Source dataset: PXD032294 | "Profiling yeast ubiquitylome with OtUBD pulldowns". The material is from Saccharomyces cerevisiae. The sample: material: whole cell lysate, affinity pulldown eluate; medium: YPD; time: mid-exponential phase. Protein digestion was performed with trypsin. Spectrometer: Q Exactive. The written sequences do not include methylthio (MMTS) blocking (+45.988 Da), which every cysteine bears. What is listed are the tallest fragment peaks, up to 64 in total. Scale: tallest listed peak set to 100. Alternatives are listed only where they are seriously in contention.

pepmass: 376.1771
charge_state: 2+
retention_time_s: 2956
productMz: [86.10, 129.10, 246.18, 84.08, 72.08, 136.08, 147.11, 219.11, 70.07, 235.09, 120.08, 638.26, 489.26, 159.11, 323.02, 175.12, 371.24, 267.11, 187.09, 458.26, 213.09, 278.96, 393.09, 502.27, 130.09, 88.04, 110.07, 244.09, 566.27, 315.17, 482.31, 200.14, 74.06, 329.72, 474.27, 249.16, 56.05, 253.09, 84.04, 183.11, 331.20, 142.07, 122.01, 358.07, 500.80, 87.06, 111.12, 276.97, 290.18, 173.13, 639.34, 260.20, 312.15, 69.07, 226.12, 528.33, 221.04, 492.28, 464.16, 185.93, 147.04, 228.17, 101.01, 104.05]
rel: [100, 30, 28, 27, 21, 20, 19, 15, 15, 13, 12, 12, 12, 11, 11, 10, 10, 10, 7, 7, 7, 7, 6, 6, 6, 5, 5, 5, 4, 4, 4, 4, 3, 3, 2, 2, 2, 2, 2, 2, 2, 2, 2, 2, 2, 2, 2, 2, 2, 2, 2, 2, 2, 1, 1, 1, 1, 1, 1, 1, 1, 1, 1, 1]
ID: LCAGDVK, 90%
PTMs: only the fixed ones
Elemental formula: C30H54N8O10S2
Share of listed intensity explained: 56%
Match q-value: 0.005
Organism: Saccharomyces cerevisiae
What each peak is:
147.11	y1
246.18	y2
489.26	y5
638.26	y6
129.10	y1-H2O
130.09	y1-NH3
228.17	y2-H2O
235.09	a2
221.04	internal-CA
244.09	internal-AGD
393.09	internal-CAGD
72.08	immonium V
84.08	immonium K-NH3
86.10	immonium L/I
88.04	immonium D